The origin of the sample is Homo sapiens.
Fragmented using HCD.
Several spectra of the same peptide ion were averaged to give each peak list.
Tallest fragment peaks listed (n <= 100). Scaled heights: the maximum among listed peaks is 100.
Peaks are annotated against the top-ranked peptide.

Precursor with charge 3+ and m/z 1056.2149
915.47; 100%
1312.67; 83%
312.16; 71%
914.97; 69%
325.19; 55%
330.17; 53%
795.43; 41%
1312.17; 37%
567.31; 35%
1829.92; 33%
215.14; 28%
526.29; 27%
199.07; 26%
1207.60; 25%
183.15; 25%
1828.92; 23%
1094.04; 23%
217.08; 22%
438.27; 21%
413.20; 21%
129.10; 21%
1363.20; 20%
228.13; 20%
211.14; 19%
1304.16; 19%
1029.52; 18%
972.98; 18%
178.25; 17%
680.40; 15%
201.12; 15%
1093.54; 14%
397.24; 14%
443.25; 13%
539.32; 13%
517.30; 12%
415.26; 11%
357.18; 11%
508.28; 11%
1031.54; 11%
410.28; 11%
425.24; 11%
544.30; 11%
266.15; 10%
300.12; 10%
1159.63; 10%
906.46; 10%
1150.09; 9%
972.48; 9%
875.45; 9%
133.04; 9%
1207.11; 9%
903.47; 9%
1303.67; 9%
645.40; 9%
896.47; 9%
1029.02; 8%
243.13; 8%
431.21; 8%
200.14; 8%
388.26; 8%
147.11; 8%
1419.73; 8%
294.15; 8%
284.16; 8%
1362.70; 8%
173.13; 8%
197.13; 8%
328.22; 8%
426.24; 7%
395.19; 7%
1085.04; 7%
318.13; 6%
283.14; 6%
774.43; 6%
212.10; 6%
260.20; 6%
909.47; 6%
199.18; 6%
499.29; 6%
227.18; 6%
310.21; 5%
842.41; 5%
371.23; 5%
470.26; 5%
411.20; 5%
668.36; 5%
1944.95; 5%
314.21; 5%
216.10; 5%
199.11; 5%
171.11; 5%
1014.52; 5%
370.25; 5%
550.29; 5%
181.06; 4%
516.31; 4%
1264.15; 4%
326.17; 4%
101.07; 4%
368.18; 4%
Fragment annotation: 101.07 (imm. Q), 129.10 (y1-H2O), 133.04 (imm. C(cam)), 147.11 (y1), 199.07 (b2-H2O), 217.08 (b2), 260.20 (y2), 283.14 (int(PNA)), 310.21 (int(LLT-H2O)), 312.16 (b3-H2O), 314.21 (int(SLL)), 325.19 (int(PLN)), 326.17 (int(IDP)), 328.22 (int(LLT)), 330.17 (b3), 357.18 (int(NLE)), 370.25 (y3-H2O), 371.23 (y3-NH3), 388.26 (y3), 411.20 (int(PNAQ)), 415.26 (a4), 425.24 (b4-H2O), 426.24 (int(TPLN)), 438.27 (int(PLNL)), 443.25 (b4), 470.26 (int(LNLE)), 499.29 (y4-H2O), 516.31 (a5), 517.30 (y4), 526.29 (b5-H2O), 544.30 (b5), 567.31 (int(PLNLE)), 645.40 (y5), 680.40 (int(PLNLEI)), 774.43 (y6), 903.47 (y7), 906.46 (y15-NH3 2+), 914.97 (y15 2+), 915.47 (y15 2+ isotope), 972.48 (y16 2+), 972.98 (y16 2+ isotope), 1014.52 (y8-NH3), 1029.02 (y17 2+), 1029.52 (y17 2+ isotope), 1031.54 (y8), 1085.04 (y18-NH3 2+), 1093.54 (y18 2+), 1094.04 (y18 2+ isotope), 1150.09 (y19 2+), 1159.63 (y9), 1207.11 (y20 2+), 1207.60 (y20 2+ isotope), 1303.67 (y22-NH3 2+), 1304.16 (y22-NH3 2+ isotope), 1312.17 (y22 2+), 1312.67 (y22 2+ isotope), 1362.70 (y23 2+), 1363.20 (y23 2+ isotope), 1828.92 (y15), 1829.92 (y15 isotope)
Leading candidate: ESLLTPLNLEIDPNAQC(cam)VKQEEKEQIK 0.99
Theoretical neutral mass: 3165.6227 Da; Matched intensity: 73%